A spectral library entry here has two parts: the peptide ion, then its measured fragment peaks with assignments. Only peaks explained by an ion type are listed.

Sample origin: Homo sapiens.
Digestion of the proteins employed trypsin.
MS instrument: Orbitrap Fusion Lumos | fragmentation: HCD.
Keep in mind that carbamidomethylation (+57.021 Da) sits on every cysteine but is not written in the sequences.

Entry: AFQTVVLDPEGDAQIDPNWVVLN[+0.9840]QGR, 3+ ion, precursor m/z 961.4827
120.08 [9.5%] (imm(F))
191.12 [13.0%] (a2)
200.10 [8.7%] (internal-AQ)
212.10 [44.6%] (internal-PN)
213.09 [9.0%] (internal-DP)
219.11 [12.0%] (b2)
227.10 [13.2%] (internal-PE)
230.11 [8.7%] (internal-QT)
232.14 [10.8%] (y2)
276.13 [11.3%] (internal-FQ)
347.17 [18.8%] (b3)
360.20 [75.8%] (y3)
398.18 [16.5%] (internal-PNW)
399.15 [37.8%] (internal-DPEG)
430.21 [48.3%] (b4-H2O)
448.22 [22.8%] (b4)
470.19 [11.7%] (internal-PEGDA)
475.23 [32.6%] (y4)
519.29 [8.6%] (a5)
529.28 [50.8%] (b5-H2O)
547.29 [21.0%] (b5)
588.31 [46.5%] (y5)
592.32 [8.8%] (y10 2+)
598.25 [26.9%] (internal-PEGDAQ)
628.35 [13.5%] (b6-H2O)
646.36 [16.0%] (b6)
687.38 [71.9%] (y6)
786.45 [48.7%] (y7)
972.53 [20.0%] (y8)
1183.62 [100.0%] (y10)
1298.65 [36.7%] (y11)
1411.74 [12.3%] (y12)
Match probability: 0.98